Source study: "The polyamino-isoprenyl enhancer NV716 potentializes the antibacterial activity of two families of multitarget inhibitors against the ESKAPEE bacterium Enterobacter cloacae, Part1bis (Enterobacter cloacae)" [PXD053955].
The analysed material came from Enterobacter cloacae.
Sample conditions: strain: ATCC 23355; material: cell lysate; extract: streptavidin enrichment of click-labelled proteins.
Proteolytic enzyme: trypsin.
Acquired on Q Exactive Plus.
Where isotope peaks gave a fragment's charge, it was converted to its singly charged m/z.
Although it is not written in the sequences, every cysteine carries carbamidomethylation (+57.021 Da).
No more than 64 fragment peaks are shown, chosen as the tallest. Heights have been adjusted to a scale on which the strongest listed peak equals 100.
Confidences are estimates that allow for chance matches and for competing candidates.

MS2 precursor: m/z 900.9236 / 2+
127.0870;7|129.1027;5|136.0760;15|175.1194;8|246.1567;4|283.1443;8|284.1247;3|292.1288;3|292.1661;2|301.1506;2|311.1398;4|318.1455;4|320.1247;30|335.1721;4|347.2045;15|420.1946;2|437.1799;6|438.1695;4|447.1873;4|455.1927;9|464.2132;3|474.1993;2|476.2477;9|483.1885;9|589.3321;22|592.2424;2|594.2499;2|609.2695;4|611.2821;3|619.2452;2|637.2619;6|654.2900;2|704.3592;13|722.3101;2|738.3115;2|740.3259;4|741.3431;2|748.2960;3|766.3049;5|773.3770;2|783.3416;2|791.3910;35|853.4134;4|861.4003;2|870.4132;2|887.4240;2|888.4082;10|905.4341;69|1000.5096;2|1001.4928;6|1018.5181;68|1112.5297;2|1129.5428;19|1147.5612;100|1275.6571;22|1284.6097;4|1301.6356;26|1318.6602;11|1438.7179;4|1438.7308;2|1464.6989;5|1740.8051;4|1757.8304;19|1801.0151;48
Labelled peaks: Imm-Y 136.0760 | y1 175.1194 | y2 246.1567 | internal FY-CO 283.1443 | a3 292.1288 | internal K(carb)E 301.1506 | internal FY 311.1398 | b3 320.1247 | internal YK(carb) 335.1721 | y3 347.2045 | a4 455.1927 | internal YK(carb)E 464.2132 | y4 476.2477 | b4 483.1885 | y5 589.3321 | internal FYK(carb)E 611.2821 | b5-NH3 637.2619 | b5 654.2900 | y6 704.3592 | b6-NH3 766.3049 | y7-H2O 773.3770 | y7 791.3910 | y8-H2O 887.4240 | y8-NH3 888.4082 | y8 905.4341 | y9-H2O 1000.5096 | y9-NH3 1001.4928 | y9 1018.5181 | y10-H2O 1129.5428 | y10 1147.5612 | y11-NH3 1301.6356 | y11 1318.6602 | y12-NH3 1464.6989
Ranking:
#1 GDFYK(carb)ELNSDLETAR, probability 0.90
Modified residues: carbamylation on K5 | Calculated monoisotopic mass: 1799.8326 Da | Precursor error: +0.0 ppm | Matched intensity: 75% | Bonds covered: 12 of 14 | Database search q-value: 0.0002 | Source protein: 2-amino-3-ketobutyrate coenzyme A ligase (kbl, A0A7H8UBI7) | Location: 3-17 | Order not fixed by the main ion series: G1-F3